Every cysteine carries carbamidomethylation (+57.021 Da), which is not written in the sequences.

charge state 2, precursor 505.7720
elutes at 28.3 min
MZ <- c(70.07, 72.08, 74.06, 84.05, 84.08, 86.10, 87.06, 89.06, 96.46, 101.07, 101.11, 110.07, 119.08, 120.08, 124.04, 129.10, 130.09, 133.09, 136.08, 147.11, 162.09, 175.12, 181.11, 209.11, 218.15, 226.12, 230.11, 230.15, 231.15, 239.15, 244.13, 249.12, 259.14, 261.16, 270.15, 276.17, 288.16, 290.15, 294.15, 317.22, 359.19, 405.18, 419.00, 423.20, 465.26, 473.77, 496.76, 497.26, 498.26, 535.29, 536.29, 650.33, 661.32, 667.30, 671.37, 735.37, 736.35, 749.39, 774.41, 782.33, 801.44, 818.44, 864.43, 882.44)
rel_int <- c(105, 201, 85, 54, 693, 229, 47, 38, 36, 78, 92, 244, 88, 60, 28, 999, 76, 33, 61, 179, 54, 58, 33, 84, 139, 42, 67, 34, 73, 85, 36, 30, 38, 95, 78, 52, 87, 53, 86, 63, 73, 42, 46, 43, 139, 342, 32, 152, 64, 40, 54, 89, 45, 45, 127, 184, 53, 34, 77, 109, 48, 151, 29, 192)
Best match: KFAELQM[+15.9949]K
Est. probability: 99%
Other possibilities: n/a
Modified residues: oxidation on M7; Molecular formula: C45H75N11O13S; Monoisotopic mass: 1009.5267 Da; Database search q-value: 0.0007; Measured neutral mass: 1009.529 Da
Explained peaks: 129.10 is y_1-H2O; 84.08 is imm. K-NH3; 473.77 is p-CH4SO²⁺; 86.10 is imm. L/I; 882.44 is y_7; 735.37 is y_6; 147.11 is y_1; 497.26 is p-NH3²⁺; 818.44 is y_7-CH4SO; 671.37 is y_6-CH4SO; 101.11 is a_1; 294.15 is y_2; 101.07 is imm. Q; 130.09 is y_1-NH3; 230.11 is b_4-NH3²⁺; 120.08 is imm. F; 84.05 is imm. E-H2O; 276.17 is b_2; 405.18 is y_3-NH3; 535.29 is y_4; 259.14 is b_2-NH3; 230.15 is y_2-CH4SO; 496.76 is p-H2O²⁺; 864.43 is b_7

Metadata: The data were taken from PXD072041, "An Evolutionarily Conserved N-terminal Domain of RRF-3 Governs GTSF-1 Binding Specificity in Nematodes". The study's record names Caenorhabditis briggsae and Pristionchus pacificus. Sample conditions: material: whole animals (gravid adults); genotype: wild type; treatment: IgG control (rabbit IgG); time: adult; extract: immunoprecipitation. Enzyme: trypsin. Spectra from Q Exactive Plus, fragmentation method HCD.